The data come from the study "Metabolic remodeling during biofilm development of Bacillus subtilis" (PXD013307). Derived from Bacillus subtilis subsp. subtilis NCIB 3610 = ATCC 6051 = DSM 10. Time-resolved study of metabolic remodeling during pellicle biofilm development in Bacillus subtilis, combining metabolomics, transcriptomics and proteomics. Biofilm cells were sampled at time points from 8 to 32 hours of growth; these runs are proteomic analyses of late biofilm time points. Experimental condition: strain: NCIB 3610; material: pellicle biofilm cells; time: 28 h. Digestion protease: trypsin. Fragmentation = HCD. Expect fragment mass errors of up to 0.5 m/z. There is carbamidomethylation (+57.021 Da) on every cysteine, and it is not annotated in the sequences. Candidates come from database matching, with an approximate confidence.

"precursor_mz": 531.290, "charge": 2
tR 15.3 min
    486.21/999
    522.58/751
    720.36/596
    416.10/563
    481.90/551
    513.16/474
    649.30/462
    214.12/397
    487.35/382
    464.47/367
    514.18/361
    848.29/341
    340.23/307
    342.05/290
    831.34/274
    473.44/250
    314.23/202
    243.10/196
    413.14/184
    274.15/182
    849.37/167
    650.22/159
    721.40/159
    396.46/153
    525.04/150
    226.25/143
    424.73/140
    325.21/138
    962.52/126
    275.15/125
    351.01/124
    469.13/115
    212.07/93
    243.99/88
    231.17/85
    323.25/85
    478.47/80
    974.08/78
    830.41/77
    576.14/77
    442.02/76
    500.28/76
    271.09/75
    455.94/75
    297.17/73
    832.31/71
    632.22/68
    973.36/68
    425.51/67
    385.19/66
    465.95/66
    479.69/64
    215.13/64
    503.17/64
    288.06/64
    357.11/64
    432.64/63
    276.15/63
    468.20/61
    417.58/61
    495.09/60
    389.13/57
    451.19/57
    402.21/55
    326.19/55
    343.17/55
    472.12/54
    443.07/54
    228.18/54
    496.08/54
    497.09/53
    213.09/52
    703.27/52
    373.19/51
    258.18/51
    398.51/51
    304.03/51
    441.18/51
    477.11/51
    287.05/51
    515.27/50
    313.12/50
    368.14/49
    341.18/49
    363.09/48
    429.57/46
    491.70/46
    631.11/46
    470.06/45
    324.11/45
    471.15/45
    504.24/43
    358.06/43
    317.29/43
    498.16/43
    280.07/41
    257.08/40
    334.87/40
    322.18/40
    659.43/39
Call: VNQAYPNKK
Estimated confidence: 99%
Could also be: none found
Modified residues: none
Chemical formula: C47H76N14O14
Calculated monoisotopic mass: 1060.5665 Da
Intensity explained: 50%
Backbone bonds with an ion: 7 of 8
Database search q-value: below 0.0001
From protein: Uncharacterized phosphatase PhoE (phoE, O07617)
Species: Bacillus subtilis
Precursor neutral mass: 1060.565 Da
Identified fragments:
  486.21 y4
  522.58 parent-H2O++
  720.36 y6
  481.90 y8++
  649.30 y5
  214.12 b2
  487.35 y4 13C
  848.29 y7
  342.05 b3
  831.34 y7-NH3
  314.23 a3
  413.14 b4
  849.37 y7 13C
  650.22 y5 13C
  721.40 y6 13C
  424.73 y7++
  325.21 y5++ or b3-NH3
  962.52 y8
  275.15 y2
  469.13 y4-NH3
  576.14 b5
  832.31 y7-NH3 13C
  389.13 y3
  703.27 y6-NH3
  470.06 y4-NH3 13C